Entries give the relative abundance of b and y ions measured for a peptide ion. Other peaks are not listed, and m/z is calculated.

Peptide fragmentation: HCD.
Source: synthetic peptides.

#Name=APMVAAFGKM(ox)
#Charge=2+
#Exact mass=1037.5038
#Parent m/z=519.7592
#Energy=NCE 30
mz 166.053 abund 28 = y1
mz 169.097 abund 66 = b2
mz 294.148 abund 16 = y2
mz 300.138 abund 48 = b3
mz 351.170 abund 40 = y3
mz 399.206 abund 43 = b4
mz 435.714 abund 3 = y8(2+)
mz 470.243 abund 21 = b5
mz 484.241 abund 84 = y9(2+)
mz 498.238 abund 41 = y4
mz 541.280 abund 9 = b6
mz 569.275 abund 48 = y5
mz 640.312 abund 100 = y6
mz 688.349 abund 3 = b7
mz 739.381 abund 57 = y7
mz 870.421 abund 40 = y8
mz 967.474 abund 3 = y9
$$$$

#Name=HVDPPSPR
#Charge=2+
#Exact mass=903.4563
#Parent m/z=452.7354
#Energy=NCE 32
mz 237.135 abund 21 = b2
mz 277.158 abund 1 = y5(2+)
mz 352.162 abund 15 = b3
mz 456.257 abund 2 = y4
mz 553.309 abund 100 = y5
mz 668.336 abund 6 = y6
mz 767.405 abund 2 = y7
$$$$

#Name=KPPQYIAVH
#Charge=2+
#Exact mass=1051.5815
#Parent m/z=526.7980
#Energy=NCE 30
mz 156.077 abund 65 = y1
mz 226.155 abund 13 = b2
mz 255.145 abund 7 = y2
mz 326.182 abund 6 = y3
mz 364.211 abund 1 = b6(2+)
mz 414.224 abund 18 = y7(2+)
mz 439.266 abund 3 = y4
mz 462.751 abund 100 = y8(2+)
mz 602.330 abund 5 = y5
mz 614.330 abund 2 = b5
mz 727.414 abund 2 = b6
mz 730.388 abund 2 = y6
mz 798.451 abund 7 = b7
mz 827.441 abund 29 = y7
mz 897.519 abund 22 = b8
mz 924.494 abund 15 = y8
$$$$

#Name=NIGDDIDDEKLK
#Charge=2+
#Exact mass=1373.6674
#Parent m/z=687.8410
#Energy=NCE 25
mz 147.113 abund 5 = y1
mz 228.134 abund 39 = b2
mz 260.197 abund 4 = y2
mz 285.156 abund 3 = b3
mz 388.292 abund 3 = y3
mz 400.183 abund 3 = b4
mz 515.210 abund 4 = b5
mz 517.334 abund 5 = y4
mz 574.278 abund 27 = y10(2+)
mz 628.294 abund 2 = b6
mz 630.820 abund 17 = y11(2+)
mz 632.361 abund 5 = y5
mz 743.321 abund 2 = b7
mz 747.388 abund 11 = y6
mz 858.348 abund 1 = b8
mz 860.472 abund 8 = y7
mz 975.499 abund 10 = y8
mz 1090.526 abund 10 = y9
mz 1115.485 abund 1 = b10
mz 1147.548 abund 100 = y10
mz 1228.569 abund 3 = b11
$$$$

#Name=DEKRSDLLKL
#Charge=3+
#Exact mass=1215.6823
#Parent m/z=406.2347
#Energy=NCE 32
mz 132.102 abund 80 = y1
mz 245.077 abund 13 = b2
mz 260.197 abund 55 = y2
mz 265.140 abund 4 = b4(2+)
mz 308.656 abund 14 = b5(2+)
mz 366.170 abund 66 = b6(2+)
mz 373.281 abund 16 = y3
mz 422.712 abund 28 = b7(2+)
mz 422.766 abund 5 = y7(2+)
mz 479.254 abund 6 = b8(2+)
mz 486.365 abund 4 = y4
mz 486.814 abund 17 = y8(2+)
mz 529.273 abund 5 = b4
mz 543.301 abund 7 = b9(2+)
mz 551.335 abund 6 = y9(2+)
mz 616.305 abund 25 = b5
mz 731.332 abund 100 = b6
mz 844.416 abund 79 = b7
mz 957.500 abund 45 = b8
$$$$

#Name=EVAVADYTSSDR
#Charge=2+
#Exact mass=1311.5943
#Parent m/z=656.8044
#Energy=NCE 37
mz 175.119 abund 44 = y1
mz 229.118 abund 53 = b2
mz 290.146 abund 4 = y2
mz 300.155 abund 41 = b3
mz 377.178 abund 6 = y3
mz 399.224 abund 2 = b4
mz 464.210 abund 15 = y4
mz 565.258 abund 24 = y5
mz 728.321 abund 78 = y6
mz 843.348 abund 46 = y7
mz 914.385 abund 100 = y8
mz 1013.453 abund 27 = y9
mz 1084.491 abund 38 = y10
$$$$

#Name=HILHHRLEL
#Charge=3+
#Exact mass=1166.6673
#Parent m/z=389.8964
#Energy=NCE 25
mz 132.102 abund 22 = y1
mz 251.150 abund 57 = b2
mz 319.680 abund 5 = b5(2+)
mz 334.198 abund 100 = y5(2+)
mz 364.234 abund 32 = b3
mz 397.730 abund 22 = b6(2+)
mz 402.727 abund 29 = y6(2+)
mz 454.272 abund 6 = b7(2+)
mz 459.269 abund 29 = y7(2+)
mz 501.293 abund 23 = b4
mz 515.811 abund 39 = y8(2+)
mz 518.794 abund 42 = b8(2+)
mz 530.330 abund 32 = y4
mz 667.389 abund 75 = y5
mz 804.448 abund 9 = y6
$$$$

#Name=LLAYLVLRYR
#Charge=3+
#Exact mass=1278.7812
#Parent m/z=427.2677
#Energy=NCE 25
mz 227.175 abund 6 = b2
mz 410.264 abund 2 = y6(2+)
mz 491.795 abund 8 = y7(2+)
mz 527.314 abund 100 = y8(2+)
mz 583.856 abund 31 = y9(2+)
$$$$

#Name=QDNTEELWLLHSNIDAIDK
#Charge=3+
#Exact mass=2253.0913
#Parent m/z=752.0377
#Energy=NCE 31
mz 147.113 abund 48 = y1
mz 244.093 abund 31 = b2
mz 262.140 abund 89 = y2
mz 358.136 abund 14 = b3
mz 375.224 abund 21 = y3
mz 446.261 abund 49 = y4
mz 506.757 abund 83 = y9(2+)
mz 561.288 abund 27 = y5
mz 563.299 abund 32 = y10(2+)
mz 619.841 abund 42 = y11(2+)
mz 674.372 abund 13 = y6
mz 712.880 abund 66 = y12(2+)
mz 769.422 abund 56 = y13(2+)
mz 788.415 abund 24 = y7
mz 833.944 abund 65 = y14(2+)
mz 875.447 abund 94 = y8
mz 898.465 abund 42 = y15(2+)
mz 948.989 abund 14 = y16(2+)
mz 1006.010 abund 23 = y17(2+)
mz 1012.506 abund 100 = y9
mz 1063.524 abund 17 = y18(2+)
mz 1125.590 abund 54 = y10
mz 1238.674 abund 21 = y11
mz 1424.753 abund 6 = y12
$$$$

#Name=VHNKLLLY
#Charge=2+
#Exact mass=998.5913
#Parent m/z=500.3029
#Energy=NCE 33
mz 182.081 abund 100 = y1
mz 237.135 abund 74 = b2
mz 295.165 abund 55 = y2
mz 351.178 abund 14 = b3
mz 353.224 abund 18 = b6(2+)
mz 409.766 abund 15 = b7(2+)
mz 450.769 abund 71 = y7(2+)
mz 479.272 abund 11 = b4
mz 592.357 abund 35 = b5
mz 705.441 abund 46 = b6
mz 763.471 abund 23 = y6
mz 818.525 abund 6 = b7
$$$$

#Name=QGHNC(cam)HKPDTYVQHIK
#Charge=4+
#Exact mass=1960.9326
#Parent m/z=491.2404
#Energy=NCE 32
mz 147.113 abund 34 = y1
mz 186.087 abund 4 = b2
mz 199.132 abund 7 = y3(2+)
mz 260.197 abund 33 = y2
mz 263.161 abund 5 = y4(2+)
mz 312.695 abund 21 = y5(2+)
mz 323.146 abund 6 = b3
mz 367.529 abund 7 = y9(3+)
mz 394.227 abund 7 = y6(2+)
mz 397.256 abund 60 = y3
mz 437.189 abund 2 = b4
mz 444.751 abund 6 = y7(2+)
mz 502.264 abund 4 = y8(2+)
mz 525.314 abund 82 = y4
mz 537.730 abund 4 = b9(2+)
mz 547.272 abund 6 = y13(3+)
mz 550.790 abund 39 = y9(2+)
mz 588.254 abund 19 = b10(2+)
mz 592.958 abund 6 = y14(3+)
mz 611.965 abund 12 = y15(3+)
mz 614.838 abund 9 = y10(2+)
mz 624.383 abund 100 = y5
mz 669.786 abund 11 = b11(2+)
mz 719.320 abund 11 = b12(2+)
mz 734.279 abund 18 = b6
mz 783.349 abund 2 = b13(2+)
mz 787.446 abund 19 = y6
mz 820.404 abund 2 = y13(2+)
mz 888.494 abund 15 = y7
mz 1003.521 abund 12 = y8
mz 1100.573 abund 11 = y9
$$$$